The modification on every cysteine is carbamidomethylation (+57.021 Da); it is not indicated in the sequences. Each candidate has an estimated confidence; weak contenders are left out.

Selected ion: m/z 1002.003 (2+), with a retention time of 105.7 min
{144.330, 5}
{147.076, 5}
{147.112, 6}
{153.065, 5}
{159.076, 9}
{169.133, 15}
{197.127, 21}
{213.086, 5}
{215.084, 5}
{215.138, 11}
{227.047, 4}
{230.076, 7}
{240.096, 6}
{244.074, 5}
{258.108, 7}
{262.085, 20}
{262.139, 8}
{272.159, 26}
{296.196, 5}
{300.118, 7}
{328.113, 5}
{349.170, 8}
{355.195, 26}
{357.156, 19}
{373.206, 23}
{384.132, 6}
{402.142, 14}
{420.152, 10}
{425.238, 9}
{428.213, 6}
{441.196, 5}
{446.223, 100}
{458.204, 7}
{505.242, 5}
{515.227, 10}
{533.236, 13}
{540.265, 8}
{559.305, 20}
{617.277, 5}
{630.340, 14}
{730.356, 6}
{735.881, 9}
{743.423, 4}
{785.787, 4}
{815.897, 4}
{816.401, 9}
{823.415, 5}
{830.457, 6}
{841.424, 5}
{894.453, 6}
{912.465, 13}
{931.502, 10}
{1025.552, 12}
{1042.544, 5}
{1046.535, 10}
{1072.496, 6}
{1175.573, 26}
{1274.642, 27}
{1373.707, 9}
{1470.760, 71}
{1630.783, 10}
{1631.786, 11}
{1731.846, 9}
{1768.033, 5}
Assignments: 147.112 (y1) | 159.076 (b2) | 169.133 (int PV-CO) | 197.127 (int PV) | 215.138 (int IT) | 244.074 (int TC-H2O) | 262.085 (int TC) | 262.139 (y2) | 272.159 (b3) | 296.196 (int PVV) | 300.118 (int PSD) | 349.170 (y3) | 355.195 (b4-H2O) | 357.156 (int CPV) | 373.206 (b4) | 425.238 (int PVVE) | 428.213 (y4-H2O) | 446.223 (y4) | 458.204 (int TCPV) | 505.242 (a5) | 515.227 (b5-H2O) | 533.236 (b5) | 540.265 (int PVVED) | 559.305 (y5) | 630.340 (y6) | 735.881 (y14^2+) | 743.423 (y7) | 815.897 (y15^2+) | 830.457 (y8) | 931.502 (y9) | 1046.535 (y10) | 1072.496 (b10) | 1175.573 (y11) | 1274.642 (y12) | 1373.707 (y13) | 1470.760 (y14) | 1630.783 (y15) | 1631.786 (y15 M+1) | 1731.846 (y16)
First choice: SAITCPVVEDTSLALPSDK
Match confidence: firm
Theoretical neutral mass: 2001.9929 Da
Explained intensity: 79%
Bond coverage: 17 of 18
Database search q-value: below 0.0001
Observed mass: 2001.991 Da

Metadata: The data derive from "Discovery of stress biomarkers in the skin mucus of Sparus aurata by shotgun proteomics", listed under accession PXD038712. The specimen is from Sparus aurata. The peptides result from digestion with trypsin. Measurements were performed with Q Exactive as the instrument.